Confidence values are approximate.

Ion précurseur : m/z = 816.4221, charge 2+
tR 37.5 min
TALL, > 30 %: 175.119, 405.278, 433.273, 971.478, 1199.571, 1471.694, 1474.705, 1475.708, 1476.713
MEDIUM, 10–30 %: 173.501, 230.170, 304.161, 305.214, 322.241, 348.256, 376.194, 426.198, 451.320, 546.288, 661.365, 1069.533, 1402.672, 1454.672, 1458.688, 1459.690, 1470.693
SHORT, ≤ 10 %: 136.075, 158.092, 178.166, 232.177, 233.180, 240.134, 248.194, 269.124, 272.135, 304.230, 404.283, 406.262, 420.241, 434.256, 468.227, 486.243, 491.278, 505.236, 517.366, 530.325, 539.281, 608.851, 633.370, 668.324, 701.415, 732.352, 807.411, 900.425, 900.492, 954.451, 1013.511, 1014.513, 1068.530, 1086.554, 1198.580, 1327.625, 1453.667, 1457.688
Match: [+304.2071]-QPMPAAGELEER
Probability correct: 99%
Error: -0.8 ppm
Share of listed intensity explained: 49%
Bond coverage: 7 of 11
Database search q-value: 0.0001
Neutral mass: 1630.830 Da
Peak labels: 158.092 is y1-NH3 | 175.119 is y1 | 240.134 is int. PAA | 304.161 is y2 | 305.214 is intact tag | 405.278 is a1 | 426.198 is int. PAAGE | 433.273 is b1 | 468.227 is int. PMPAA | 486.243 is y9(2+) | 530.325 is b2 | 539.281 is int. PAAGEL | 546.288 is y4 | 633.370 is a3 | 661.365 is b3 | 732.352 is y6 | 807.411 is p-H2O(2+) | 900.492 is b6 | 954.451 is y9-NH3 | 971.478 is y9 | 1069.533 is b8-NH3 | 1086.554 is b8 | 1199.571 is y11
Further peaks fit a co-eluting peptide: [+304.2071]-EESSYLLESNR, charge 2, m/z 815.91; its peaks: 376.194 is y3 | 505.236 is y4 | 900.425 is b5 | 1013.511 is b6 | 1068.530 is y9

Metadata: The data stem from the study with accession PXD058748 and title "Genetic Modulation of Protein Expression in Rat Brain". Derived from Rattus norvegicus. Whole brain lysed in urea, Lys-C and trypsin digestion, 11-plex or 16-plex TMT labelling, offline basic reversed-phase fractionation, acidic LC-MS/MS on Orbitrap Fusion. Conditions of this sample: material: whole brain. For digestion, trypsin was used. Spectra were recorded on Orbitrap Fusion using HCD fragmentation.